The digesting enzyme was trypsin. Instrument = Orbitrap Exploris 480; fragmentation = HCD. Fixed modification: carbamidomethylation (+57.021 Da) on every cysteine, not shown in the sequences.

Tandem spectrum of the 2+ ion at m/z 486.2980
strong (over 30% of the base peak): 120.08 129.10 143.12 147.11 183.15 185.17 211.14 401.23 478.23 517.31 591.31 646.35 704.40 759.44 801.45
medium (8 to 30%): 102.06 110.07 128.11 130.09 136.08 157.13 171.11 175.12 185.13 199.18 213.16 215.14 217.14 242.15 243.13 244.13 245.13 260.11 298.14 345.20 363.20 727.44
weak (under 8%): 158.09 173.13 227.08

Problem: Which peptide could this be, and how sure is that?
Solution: LVLEAALSR
Certainty: 0.99

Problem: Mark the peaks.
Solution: 175.12 -> y1, 517.31 -> y5, 646.35 -> y6, 759.44 -> y7, 213.16 -> b2, 158.09 -> y1-NH3, 245.13 -> y2-NH3, 185.17 -> a2, 102.06 -> immonium E

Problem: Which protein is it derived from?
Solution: Protein detached (A0A8R2LWW9), residues 396 to 404; number of other genes with the same peptide: 6.

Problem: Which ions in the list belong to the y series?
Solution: y1, y5, y6 and y7.

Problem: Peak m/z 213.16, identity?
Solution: The ion b2 gives the peak at m/z 213.16; it corresponds to the first 2 residues (LV), charge 1+.

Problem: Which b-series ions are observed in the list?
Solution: b2.